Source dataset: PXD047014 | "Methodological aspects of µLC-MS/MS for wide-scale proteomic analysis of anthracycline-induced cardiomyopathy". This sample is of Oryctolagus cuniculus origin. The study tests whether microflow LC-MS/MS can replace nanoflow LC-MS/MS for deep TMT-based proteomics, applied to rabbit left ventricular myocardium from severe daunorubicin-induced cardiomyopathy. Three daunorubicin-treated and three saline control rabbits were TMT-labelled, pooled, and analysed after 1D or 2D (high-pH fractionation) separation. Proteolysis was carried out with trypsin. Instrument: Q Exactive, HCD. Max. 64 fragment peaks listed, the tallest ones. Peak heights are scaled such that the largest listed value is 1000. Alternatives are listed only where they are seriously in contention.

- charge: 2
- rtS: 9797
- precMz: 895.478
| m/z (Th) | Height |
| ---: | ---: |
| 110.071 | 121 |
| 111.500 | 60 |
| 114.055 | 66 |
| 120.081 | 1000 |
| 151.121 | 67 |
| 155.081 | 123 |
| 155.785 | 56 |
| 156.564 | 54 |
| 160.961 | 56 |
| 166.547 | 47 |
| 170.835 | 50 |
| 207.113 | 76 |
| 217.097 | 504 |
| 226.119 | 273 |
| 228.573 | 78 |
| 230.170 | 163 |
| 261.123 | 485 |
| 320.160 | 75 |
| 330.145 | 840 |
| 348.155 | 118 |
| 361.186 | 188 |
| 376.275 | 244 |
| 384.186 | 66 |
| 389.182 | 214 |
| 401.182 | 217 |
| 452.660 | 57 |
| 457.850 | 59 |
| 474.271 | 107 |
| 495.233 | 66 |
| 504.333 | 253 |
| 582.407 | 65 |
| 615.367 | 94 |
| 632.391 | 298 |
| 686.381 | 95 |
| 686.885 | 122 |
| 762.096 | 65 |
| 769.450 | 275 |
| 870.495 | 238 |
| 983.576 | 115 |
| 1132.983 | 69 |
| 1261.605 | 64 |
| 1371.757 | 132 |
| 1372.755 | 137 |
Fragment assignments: 376.275 (y1); 504.333 (y2); 632.391 (y3); 769.450 (y4); 870.495 (y5); 983.576 (y6); 1371.757 (y10); 686.381 (y10^2+); 114.055 (b1); 261.123 (b2); 348.155 (b3); 615.367 (y3-17); 330.145 (b3-18); 401.182 (b4-18); 320.160 (a3); 155.081 (int. PG); 226.119 (int. APG); 389.182 (int. PGAY); 495.233 (int. THQQ); 110.071 (imm. H); 120.081 (imm. F); 230.170 (intact tag); 686.885 (y10^2+ isotope); 1372.755 (y10 isotope)
First choice: [+42.0106]-AFSAPGAYLTHQQK[+229.1629]
ID confidence: firm, 99%
Alternative assignments: -
Bond coverage: 10 of 13; Taxon: Oryctolagus cuniculus; Residues whose order the peaks leave open: P5-Y8